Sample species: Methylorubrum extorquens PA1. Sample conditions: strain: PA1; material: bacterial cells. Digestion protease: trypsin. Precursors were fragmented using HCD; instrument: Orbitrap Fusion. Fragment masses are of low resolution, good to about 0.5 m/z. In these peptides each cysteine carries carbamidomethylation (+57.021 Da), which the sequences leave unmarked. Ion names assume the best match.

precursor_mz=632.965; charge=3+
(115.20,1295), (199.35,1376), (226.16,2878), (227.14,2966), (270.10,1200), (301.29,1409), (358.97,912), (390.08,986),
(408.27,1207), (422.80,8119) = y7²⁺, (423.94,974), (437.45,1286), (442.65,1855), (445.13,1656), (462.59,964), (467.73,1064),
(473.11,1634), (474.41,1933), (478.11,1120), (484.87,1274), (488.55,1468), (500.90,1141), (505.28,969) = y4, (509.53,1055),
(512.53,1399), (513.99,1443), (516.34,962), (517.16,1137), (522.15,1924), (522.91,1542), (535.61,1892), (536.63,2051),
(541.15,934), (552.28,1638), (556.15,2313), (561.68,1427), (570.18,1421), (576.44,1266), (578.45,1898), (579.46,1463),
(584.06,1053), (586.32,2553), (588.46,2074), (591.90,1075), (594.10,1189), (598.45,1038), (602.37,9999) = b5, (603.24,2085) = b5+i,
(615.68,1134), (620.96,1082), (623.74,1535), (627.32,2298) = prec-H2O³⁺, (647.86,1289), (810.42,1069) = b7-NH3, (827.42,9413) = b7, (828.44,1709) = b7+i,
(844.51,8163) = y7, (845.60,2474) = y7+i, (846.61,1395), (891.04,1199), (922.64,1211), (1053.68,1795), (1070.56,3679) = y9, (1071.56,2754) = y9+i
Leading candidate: [Carbamyl]-SRGEEPQPEPNQDSKR
How sure: 30%
Not ruled out: none found